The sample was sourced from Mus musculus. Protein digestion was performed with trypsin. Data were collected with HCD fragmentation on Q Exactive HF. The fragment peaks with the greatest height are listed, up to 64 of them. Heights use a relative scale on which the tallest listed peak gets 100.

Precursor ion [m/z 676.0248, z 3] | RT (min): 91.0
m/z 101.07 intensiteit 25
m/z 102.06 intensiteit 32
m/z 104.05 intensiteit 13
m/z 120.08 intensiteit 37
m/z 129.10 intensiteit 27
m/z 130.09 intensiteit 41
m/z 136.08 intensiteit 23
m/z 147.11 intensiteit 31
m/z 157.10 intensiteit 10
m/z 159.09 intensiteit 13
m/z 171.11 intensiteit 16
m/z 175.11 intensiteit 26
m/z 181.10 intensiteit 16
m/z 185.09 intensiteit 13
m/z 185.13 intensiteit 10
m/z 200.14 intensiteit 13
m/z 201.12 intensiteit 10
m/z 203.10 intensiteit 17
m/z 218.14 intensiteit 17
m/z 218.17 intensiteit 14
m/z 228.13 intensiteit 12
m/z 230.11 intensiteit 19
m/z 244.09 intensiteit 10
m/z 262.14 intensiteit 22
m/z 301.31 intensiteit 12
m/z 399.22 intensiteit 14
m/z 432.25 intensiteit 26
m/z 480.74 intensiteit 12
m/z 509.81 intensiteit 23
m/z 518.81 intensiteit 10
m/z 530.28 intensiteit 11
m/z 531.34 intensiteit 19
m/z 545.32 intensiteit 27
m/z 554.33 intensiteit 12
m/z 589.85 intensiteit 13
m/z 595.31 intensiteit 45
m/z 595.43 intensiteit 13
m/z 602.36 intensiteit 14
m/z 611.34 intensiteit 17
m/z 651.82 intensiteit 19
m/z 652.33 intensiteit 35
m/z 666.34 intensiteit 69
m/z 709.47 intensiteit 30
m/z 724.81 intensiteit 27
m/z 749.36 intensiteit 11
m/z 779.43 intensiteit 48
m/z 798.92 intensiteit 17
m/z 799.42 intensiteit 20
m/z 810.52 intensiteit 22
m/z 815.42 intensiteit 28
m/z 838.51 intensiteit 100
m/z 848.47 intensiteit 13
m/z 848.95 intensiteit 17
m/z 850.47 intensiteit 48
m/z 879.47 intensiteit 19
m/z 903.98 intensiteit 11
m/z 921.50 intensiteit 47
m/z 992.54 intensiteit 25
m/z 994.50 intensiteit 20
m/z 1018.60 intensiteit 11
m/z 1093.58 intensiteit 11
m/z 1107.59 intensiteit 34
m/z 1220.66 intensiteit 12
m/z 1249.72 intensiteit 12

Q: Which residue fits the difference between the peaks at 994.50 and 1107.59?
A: The step is 113.09; leucine or isoleucine (L/I) has residue mass 113.08 and matches it.

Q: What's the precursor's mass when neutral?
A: Neutral mass: 2025.053 Da; formula: (m/z − 1.00728) × 3.

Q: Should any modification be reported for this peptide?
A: No modification to report.

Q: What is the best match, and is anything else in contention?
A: TTQVTQFILDNYIERGK, 99%

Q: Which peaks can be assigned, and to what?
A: 101.07: imm. Q, 102.06: imm. E, 120.08: imm. F, 129.10: y(1)-H2O, 130.09: y(1)-NH3, 136.08: imm. Y, 147.11: y(1), 175.11: a(2), 185.09: b(2)-H2O, 203.10: b(2), 602.36: y(5), 798.92: y(13)^2+, 799.42: y(13)^2+ isotope, 848.47: y(14)^2+, 879.47: y(7), 903.98: y(15)-NH3^2+, 994.50: y(8), 1107.59: y(9), 1220.66: y(10)

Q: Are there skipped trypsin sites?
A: The count is 1, after R15.